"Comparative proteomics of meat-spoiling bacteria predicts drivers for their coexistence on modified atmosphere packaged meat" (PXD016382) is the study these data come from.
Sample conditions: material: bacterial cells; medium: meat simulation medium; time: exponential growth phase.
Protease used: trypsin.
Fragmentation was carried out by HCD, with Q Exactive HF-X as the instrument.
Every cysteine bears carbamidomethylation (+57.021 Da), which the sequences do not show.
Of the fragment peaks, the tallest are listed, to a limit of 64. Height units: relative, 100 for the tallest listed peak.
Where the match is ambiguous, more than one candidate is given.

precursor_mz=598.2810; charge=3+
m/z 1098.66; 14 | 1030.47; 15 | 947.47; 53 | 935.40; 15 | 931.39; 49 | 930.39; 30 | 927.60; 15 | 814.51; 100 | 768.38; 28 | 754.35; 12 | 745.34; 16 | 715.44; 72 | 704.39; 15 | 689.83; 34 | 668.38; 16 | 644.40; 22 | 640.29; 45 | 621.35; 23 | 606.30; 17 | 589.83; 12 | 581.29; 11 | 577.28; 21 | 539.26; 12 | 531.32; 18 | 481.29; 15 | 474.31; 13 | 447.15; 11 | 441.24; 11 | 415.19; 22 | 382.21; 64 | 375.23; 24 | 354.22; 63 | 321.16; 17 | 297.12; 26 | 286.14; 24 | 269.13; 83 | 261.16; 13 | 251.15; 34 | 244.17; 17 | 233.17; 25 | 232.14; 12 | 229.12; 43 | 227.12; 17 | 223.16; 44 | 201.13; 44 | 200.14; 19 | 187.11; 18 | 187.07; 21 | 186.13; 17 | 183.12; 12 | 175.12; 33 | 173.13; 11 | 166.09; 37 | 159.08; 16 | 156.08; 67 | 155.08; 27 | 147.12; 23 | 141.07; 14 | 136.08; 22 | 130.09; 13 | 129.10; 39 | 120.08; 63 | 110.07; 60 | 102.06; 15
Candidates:
1. ADVEVSDEDVQHELAH, probability 99%
Theoretical neutral mass: 1791.7911 Da
Matched intensity: 21%
Cleavages seen: 8 of 15
Taxon: Brochothrix thermosphacta
Observed mass: 1791.821 Da
Cleavage: one end was not made by the enzyme
Peak annotations: y1 at 156.08, y2 at 227.12, y5 at 606.30, y9^2 at 539.26, y11^2 at 640.29, y12^2 at 689.83, y13^2 at 754.35, b2 at 187.07, b3 at 286.14, b4 at 415.19, y13-H2O^2 at 745.34, a2 at 159.08, immonium E at 102.06, immonium H at 110.07